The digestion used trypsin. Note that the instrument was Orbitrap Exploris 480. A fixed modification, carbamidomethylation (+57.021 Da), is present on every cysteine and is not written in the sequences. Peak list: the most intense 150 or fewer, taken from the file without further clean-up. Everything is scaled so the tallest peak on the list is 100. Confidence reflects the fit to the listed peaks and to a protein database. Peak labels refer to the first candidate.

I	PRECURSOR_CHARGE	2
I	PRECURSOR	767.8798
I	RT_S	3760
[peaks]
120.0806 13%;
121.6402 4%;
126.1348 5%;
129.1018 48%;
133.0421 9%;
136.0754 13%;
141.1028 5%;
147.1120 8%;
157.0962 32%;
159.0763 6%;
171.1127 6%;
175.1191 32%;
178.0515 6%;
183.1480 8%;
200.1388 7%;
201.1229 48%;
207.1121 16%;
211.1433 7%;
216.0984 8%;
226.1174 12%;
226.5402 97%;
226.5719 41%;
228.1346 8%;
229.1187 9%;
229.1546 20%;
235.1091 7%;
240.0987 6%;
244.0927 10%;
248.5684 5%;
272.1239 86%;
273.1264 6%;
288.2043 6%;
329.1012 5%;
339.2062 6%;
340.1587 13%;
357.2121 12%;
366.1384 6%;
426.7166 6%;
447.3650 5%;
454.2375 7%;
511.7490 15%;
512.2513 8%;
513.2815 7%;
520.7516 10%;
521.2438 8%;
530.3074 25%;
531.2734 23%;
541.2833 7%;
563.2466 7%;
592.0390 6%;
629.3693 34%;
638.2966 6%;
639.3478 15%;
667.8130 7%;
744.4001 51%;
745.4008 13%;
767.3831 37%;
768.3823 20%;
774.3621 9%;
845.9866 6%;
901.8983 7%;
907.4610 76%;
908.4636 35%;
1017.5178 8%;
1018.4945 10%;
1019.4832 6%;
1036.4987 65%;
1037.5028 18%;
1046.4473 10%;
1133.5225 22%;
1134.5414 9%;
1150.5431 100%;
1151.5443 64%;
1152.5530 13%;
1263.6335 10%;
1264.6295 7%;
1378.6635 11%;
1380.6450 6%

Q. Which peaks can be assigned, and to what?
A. 1150.5431 y9, 272.1239 b3, 907.4610 y7, 1036.4987 y8, 1151.5443 y9 isotope, 744.4001 y6, 201.1229 DI-CO internal, 129.1018 a2, 908.4636 y7 isotope, 629.3693 y5, 157.0962 b2, 175.1191 y1, 530.3074 y4, 1133.5225 y9-NH3, 1037.5028 y8 isotope, 1152.5530 y9 2nd isotope, 745.4008 y6 isotope, 136.0754 imm Y, 1378.6635 y11, 1018.4945 y8-H2O, 244.0927 NE internal, 1263.6335 y10, 229.1187 DI internal, 216.0984 NE-CO internal, 228.1346 IN internal, 1264.6295 y10 isotope, 454.2375 y7^2+, 200.1388 IN-CO internal, 513.2815 y4-NH3, 1019.4832 y8-NH3, 273.1264 b3 isotope, 288.2043 y2

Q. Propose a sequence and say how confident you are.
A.
- GVDINEYDVNQLR	confident

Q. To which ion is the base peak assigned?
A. What appears at m/z 1150.5431 is y9, namely the last 9 residues (NEYDVNQLR), charge 1+.